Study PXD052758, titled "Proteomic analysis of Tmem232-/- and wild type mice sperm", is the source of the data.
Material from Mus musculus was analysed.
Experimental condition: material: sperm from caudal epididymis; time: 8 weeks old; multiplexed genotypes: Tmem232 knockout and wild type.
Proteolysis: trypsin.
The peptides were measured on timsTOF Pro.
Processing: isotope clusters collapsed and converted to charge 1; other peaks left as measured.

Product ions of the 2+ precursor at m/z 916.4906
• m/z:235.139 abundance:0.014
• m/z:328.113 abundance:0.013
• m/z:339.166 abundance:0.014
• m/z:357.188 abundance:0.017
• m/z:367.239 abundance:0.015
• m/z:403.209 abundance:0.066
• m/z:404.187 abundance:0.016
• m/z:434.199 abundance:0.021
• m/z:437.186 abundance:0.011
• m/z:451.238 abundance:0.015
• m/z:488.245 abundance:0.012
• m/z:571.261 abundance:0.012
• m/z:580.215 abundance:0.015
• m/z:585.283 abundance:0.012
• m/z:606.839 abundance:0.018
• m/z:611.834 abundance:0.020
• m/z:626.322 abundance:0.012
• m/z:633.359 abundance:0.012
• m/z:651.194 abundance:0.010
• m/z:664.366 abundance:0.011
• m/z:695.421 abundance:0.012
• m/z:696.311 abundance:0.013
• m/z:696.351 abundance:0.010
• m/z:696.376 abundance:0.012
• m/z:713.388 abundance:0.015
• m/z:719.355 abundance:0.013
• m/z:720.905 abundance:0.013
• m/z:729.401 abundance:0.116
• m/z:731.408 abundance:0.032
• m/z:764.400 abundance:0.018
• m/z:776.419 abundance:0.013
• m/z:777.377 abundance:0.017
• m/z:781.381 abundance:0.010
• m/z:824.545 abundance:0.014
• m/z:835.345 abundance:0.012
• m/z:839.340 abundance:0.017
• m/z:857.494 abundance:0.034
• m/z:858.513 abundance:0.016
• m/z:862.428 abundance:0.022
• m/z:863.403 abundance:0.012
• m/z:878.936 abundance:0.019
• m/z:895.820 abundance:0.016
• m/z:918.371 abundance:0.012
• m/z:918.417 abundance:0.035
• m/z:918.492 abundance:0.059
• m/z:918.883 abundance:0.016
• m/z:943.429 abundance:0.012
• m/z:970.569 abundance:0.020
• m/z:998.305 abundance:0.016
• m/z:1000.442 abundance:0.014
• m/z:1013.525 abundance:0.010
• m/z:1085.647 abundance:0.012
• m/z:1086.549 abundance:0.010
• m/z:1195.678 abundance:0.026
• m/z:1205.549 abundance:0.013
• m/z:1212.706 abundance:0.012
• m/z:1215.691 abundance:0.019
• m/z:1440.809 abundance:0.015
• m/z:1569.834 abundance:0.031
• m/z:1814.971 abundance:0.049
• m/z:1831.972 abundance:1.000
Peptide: VYELDQNLKPTKPMR
Match probability: 0.99
Other candidates: n/a
Modified residues: none
Molecular formula: C81H134N22O24S
Calculated monoisotopic mass: 1830.9662 Da
Mass error: +0.2 ppm
Matched intensity: 64%
Backbone bonds with an ion: 8 of 14
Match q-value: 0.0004
Protein match: Phosphoglycerate mutase 2 (Pgam2, O70250)
Species: Mus musculus
Measured neutral mass: 1830.967 Da
Cleavage: one end was not made by the enzyme
Explained peaks:
235.139	a2
403.209	y3
606.839	y10(2+)
664.366	y11(2+)
720.905	y12(2+)
729.401	y6
776.419	y13-18(2+)
857.494	y7
970.569	y8
1086.549	b9-17
1195.678	y10-17
1212.706	y10
1440.809	y12
1569.834	y13
1831.972	p